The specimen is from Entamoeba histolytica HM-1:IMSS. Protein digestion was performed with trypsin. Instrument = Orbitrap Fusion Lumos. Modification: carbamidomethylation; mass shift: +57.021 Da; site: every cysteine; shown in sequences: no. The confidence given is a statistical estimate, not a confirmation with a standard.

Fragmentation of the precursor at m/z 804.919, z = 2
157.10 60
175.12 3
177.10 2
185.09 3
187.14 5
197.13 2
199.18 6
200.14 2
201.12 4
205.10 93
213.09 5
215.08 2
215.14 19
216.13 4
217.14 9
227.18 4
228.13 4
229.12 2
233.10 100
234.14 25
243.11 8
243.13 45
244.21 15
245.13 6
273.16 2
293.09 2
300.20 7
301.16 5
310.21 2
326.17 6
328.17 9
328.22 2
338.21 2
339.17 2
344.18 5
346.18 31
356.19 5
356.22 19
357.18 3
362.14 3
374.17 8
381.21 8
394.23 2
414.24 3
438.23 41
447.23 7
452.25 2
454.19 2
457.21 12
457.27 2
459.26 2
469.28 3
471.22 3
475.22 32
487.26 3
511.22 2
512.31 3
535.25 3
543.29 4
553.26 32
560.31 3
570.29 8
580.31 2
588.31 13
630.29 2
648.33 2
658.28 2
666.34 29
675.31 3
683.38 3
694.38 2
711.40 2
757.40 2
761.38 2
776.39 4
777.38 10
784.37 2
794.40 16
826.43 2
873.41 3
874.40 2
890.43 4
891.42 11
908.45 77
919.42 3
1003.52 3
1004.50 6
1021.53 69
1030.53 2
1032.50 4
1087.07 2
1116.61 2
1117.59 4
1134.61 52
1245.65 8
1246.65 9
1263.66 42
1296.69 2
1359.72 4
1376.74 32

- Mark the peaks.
  234.14	y2
381.21	y3
438.23	y4
553.26	y5
666.34	y6
794.40	y7
908.45	y8
1021.53	y9
1134.61	y10
1263.66	y11
1376.74	y12
233.10	b2
346.18	b3
475.22	b4
588.31	b5
216.13	y2-H2O
535.25	y5-H2O
648.33	y6-H2O
776.39	y7-H2O
777.38	y7-NH3
890.43	y8-H2O
891.42	y8-NH3
1003.52	y9-H2O
1004.50	y9-NH3
1116.61	y10-H2O
1117.59	y10-NH3
1245.65	y11-H2O
1359.72	y12-NH3
215.08	b2-H2O
328.17	b3-H2O
457.21	b4-H2O
570.29	b5-H2O
683.38	b6-H2O
205.10	a2
447.23	a4
560.31	a5
199.18	int. LL-CO
200.14	int. LN-CO
201.12	int. LD-CO
215.14	int. LE-CO
217.14	int. ML-CO
227.18	int. LL
228.13	int. LN
229.12	int. LD
243.11	int. NQ
243.13	int. LE
245.13	int. ML
338.21	int. LEL-H2O
356.19	int. LNQ
356.22	int. LEL
357.18	int. QLD
374.17	int. MLE
469.28	int. LLNQ
471.22	int. NQLD
487.26	int. MLEL
1246.65	y11-H2O 13C

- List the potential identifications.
  TMLELLNQLDGFSK
P(correct): 99%

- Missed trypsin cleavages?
  No.

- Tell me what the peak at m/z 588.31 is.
  That's b5 at m/z 588.31, in other words the first 5 residues (TMLEL), charge 1+.

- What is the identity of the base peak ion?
  That's b2 at m/z 233.10, in other words the first 2 residues (TM), charge 1+.

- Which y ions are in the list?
  y2, y3, y4, y5, y6, y7, y8, y9, y10, y11 and y12.